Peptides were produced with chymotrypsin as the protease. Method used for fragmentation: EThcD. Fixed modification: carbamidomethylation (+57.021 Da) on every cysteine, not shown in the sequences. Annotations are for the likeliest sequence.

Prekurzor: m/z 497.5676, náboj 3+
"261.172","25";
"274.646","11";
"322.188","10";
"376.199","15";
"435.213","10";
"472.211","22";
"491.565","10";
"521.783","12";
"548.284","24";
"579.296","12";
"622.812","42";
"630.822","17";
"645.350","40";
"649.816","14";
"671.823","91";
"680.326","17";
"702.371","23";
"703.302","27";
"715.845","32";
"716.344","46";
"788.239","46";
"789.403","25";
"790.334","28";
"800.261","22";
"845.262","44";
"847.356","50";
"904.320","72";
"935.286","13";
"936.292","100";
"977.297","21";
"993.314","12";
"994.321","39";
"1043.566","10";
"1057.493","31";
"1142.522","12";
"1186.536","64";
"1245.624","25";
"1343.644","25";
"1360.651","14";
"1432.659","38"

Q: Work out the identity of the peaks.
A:
m/z 322.188: y2 +RF
m/z 548.284: y4 +PE
m/z 274.646: y4 2+
m/z 630.822: y11 2+
m/z 435.213: z3 +ERF
m/z 645.350: z5 +IP
m/z 702.371: z6 +G
m/z 789.403: z7 +S
m/z 521.783: z9 2+ +RP
m/z 579.296: z10 2+ +D
m/z 622.812: z11 2+ +S
m/z 680.326: z12 2+ +D
m/z 472.211: b9 2+
m/z 703.302: c6
m/z 790.334: c7 +S
m/z 847.356: c8 +G
m/z 1057.493: c10 +IP
m/z 1186.536: c11 +E
m/z 671.823: c12 2+ +R
m/z 1043.566: z9+H
m/z 1245.624: z11+H
m/z 1360.651: z12+H
m/z 491.565: precursor-H2O 3+

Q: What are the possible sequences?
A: DDSDRPSGIPERF
Assignment confidence: 0.99